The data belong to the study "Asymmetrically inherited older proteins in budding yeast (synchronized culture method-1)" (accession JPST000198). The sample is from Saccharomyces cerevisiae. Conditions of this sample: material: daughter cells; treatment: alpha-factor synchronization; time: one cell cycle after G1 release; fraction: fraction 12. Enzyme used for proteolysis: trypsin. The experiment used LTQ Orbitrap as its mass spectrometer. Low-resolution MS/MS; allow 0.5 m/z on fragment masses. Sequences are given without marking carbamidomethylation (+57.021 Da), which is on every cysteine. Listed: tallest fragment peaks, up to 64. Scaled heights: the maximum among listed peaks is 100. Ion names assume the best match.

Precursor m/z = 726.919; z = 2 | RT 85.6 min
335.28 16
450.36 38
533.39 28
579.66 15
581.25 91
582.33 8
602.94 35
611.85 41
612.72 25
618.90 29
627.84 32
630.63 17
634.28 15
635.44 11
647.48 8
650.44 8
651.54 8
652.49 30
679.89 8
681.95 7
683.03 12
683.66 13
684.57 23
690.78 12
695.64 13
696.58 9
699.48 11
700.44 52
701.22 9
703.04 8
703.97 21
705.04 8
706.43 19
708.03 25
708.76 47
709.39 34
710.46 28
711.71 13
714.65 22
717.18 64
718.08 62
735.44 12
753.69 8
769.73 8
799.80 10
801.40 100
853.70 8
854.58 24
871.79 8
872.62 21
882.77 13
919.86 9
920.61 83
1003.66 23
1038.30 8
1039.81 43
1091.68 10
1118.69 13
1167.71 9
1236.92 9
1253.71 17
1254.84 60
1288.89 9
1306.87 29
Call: unknown